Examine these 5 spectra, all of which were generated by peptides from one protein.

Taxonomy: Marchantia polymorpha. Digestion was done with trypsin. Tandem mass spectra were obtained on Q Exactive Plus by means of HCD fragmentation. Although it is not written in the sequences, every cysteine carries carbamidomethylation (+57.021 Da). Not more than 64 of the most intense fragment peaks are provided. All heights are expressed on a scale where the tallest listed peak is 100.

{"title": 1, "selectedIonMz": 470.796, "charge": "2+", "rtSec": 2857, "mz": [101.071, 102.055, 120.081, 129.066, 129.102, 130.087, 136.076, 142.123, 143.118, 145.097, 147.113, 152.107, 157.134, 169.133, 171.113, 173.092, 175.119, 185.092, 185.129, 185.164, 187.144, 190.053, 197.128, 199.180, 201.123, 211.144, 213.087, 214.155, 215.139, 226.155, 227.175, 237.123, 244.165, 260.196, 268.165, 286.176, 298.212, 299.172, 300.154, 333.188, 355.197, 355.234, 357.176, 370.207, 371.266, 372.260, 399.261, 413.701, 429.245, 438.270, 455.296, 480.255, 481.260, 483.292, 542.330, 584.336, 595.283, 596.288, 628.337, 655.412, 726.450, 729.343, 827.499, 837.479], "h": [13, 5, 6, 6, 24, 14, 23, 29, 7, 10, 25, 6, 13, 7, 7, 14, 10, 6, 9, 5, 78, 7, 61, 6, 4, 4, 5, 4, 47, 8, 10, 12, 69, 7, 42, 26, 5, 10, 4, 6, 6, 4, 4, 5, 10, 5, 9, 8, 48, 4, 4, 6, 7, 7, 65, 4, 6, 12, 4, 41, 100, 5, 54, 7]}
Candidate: ITALIGQPK
Probability correct: 0.99
Ions assigned:
imm. Q: 101.071
y1-H2O: 129.102
y1-NH3: 130.087
internal-IG-CO: 143.118
internal-TA-CO: 145.097
y1: 147.113
internal-AL-CO: 157.134
internal-IG: 171.113
internal-TA: 173.092
internal-AL: 185.129
a2: 187.144
b2-H2O: 197.128
internal-LI-CO: 199.180
b2: 215.139
y2-H2O: 226.155
internal-LI: 227.175
y2: 244.165
b3-H2O: 268.165
b3: 286.176
internal-ALI: 298.212
internal-IGQ: 299.172
y3-NH3: 355.197
internal-ALIG: 355.234
a4: 371.266
b4: 399.261
y4: 429.245
y5: 542.330
y6: 655.412
y7: 726.450
y8: 827.499

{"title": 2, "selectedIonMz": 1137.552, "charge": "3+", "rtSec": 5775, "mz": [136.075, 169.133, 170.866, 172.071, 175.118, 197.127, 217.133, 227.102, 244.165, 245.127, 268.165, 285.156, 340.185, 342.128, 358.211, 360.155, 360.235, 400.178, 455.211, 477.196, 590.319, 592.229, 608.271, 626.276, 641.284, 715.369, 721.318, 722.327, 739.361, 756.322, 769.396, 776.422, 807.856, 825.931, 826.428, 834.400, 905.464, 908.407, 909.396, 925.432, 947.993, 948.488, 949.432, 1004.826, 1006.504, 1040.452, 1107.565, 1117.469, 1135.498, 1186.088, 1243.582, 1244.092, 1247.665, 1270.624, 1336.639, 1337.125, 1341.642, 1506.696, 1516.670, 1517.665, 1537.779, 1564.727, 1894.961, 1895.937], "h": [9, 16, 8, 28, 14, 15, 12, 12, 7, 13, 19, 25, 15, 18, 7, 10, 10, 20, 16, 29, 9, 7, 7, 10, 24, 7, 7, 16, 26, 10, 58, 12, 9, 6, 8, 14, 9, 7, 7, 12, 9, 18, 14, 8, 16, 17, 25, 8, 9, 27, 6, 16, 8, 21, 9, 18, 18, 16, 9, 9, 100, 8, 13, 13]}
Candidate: NGIDPEIWDPYTDPFIPVAYTTESVTEGKR
Probability correct: 0.99
Ions assigned:
imm. Y: 136.075
internal-PV-CO: 169.133
b2: 172.071
y1: 175.118
internal-PV: 197.127
internal-PF-CO: 217.133
internal-PE: 227.102
internal-PF: 245.127
internal-PVA: 268.165
b3: 285.156
internal-PEI: 340.185
internal-DPE: 342.128
internal-PFI: 358.211
internal-DPF: 360.155
y3: 360.235
b4: 400.178
internal-IDPE: 455.211
internal-DPYT: 477.196
y5: 590.319
b6-H2O: 608.271
b6: 626.276
internal-PEIWD: 641.284
internal-PYTDPF: 721.318
b7-NH3: 722.327
b7: 739.361
y14++: 769.396
y7: 776.422
y15++: 825.931
y15++ M+1: 826.428
y8: 905.464
b8-NH3: 908.407
b8: 925.432
y17++: 947.993
y17++ M+1: 948.488
y9: 1006.504
b9: 1040.452
y10: 1107.565
y21++: 1186.088
y22++: 1243.582
y22++ M+1: 1244.092
y11: 1270.624
y23++: 1336.639
y12: 1341.642
b13: 1516.670
b13 M+1: 1517.665
y14: 1537.779
y17: 1894.961

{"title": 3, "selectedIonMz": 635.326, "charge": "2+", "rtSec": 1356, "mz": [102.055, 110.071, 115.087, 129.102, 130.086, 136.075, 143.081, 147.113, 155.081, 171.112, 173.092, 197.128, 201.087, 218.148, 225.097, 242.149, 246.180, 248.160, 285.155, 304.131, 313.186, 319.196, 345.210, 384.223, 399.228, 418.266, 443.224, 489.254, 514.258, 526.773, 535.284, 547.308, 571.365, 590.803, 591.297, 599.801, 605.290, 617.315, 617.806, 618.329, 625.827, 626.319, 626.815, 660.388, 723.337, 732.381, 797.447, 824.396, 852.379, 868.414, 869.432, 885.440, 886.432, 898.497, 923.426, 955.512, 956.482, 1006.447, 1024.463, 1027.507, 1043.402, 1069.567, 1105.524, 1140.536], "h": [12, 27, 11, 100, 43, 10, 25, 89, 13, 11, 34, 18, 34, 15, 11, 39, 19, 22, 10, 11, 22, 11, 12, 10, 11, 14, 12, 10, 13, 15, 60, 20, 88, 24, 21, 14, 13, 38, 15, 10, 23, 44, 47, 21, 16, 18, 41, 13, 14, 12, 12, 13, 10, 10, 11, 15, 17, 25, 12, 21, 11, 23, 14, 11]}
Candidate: AENGTHLEATVK
Probability correct: 0.99
Ions assigned:
imm. E: 102.055
imm. H: 110.071
y1-H2O: 129.102
y1-NH3: 130.086
y1: 147.113
a2: 173.092
b2: 201.087
y2: 246.180
y7++: 399.228
y4: 418.266
y10-NH3++: 526.773
y10++: 535.284
y5: 547.308
y11-H2O++: 590.803
y11-NH3++: 591.297
y11++: 599.801
precursor-H2O++: 626.319
precursor-NH3++: 626.815
y6: 660.388
b7: 723.337
y7: 797.447
b8: 852.379
y8: 898.497
b9: 923.426
y9: 955.512
b10-H2O: 1006.447
b10: 1024.463
y10: 1069.567
b11-H2O: 1105.524

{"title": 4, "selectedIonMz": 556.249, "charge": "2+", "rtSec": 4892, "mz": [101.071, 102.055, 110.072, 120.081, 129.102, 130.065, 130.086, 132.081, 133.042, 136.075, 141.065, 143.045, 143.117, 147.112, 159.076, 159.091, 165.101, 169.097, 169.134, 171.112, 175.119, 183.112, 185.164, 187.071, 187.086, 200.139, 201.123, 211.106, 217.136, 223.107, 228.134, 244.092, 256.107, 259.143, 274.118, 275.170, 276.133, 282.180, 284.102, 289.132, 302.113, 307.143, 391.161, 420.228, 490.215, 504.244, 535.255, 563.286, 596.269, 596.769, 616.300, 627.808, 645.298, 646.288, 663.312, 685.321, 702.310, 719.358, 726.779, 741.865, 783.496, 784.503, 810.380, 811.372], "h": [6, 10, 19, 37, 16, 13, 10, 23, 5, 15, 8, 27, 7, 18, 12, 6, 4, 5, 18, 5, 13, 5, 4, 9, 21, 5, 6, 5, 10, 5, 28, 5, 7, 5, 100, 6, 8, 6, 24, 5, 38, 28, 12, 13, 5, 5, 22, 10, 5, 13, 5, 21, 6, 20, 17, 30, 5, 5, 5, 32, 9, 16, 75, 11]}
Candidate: DWFQDLCK
Probability correct: 0.99
Ions assigned:
imm. Q: 101.071
imm. F: 120.081
y1-H2O: 129.102
y1-NH3: 130.086
imm. C(cam): 133.042
y1: 147.112
imm. W: 159.091
internal-QD: 244.092
a2: 274.118
internal-FQ: 276.133
b2-H2O: 284.102
y2-H2O: 289.132
b2: 302.113
y2: 307.143
internal-FQD: 391.161
y3: 420.228
y7-NH3++: 490.215
internal-FQDL: 504.244
y4: 535.255
y5-H2O: 645.298
y5-NH3: 646.288
y5: 663.312
y6: 810.380

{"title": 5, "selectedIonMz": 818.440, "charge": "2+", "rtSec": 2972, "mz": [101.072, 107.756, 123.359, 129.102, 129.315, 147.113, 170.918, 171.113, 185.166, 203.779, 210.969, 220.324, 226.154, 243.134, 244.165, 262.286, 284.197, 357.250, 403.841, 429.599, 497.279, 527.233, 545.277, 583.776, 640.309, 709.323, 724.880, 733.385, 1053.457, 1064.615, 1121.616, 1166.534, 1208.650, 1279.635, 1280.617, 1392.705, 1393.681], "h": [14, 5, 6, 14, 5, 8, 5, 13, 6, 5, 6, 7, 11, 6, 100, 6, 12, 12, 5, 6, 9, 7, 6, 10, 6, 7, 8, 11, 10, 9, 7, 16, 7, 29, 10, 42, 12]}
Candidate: AVQESGHNTEIILPK
Probability correct: 0.99
Ions assigned:
imm. Q: 101.072
y1-H2O: 129.102
y1: 147.113
b2: 171.113
y2-H2O: 226.154
internal-EI: 243.134
y2: 244.165
y3: 357.250
b10++: 527.233
b11++: 583.776
b12++: 640.309
b7: 709.323
y13-NH3++: 724.880
y13++: 733.385
b10: 1053.457
y9: 1064.615
y10: 1121.616
b11: 1166.534
y11: 1208.650
b12: 1279.635
b13: 1392.705

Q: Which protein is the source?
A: starch synthase (AXG93_4085s1320, A0A176WHZ6).

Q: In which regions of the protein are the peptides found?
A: ITALIGQPK (281-289), AENGTHLEATVK (632-643), AVQESGHNTEIILPK (716-730), NGIDPEIWDPYTDPFIPVAYTTESVTEGKR (904-933), DWFQDLCK (1114-1121).

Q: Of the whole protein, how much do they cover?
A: Coverage by residue: 74 of 1161 (6%).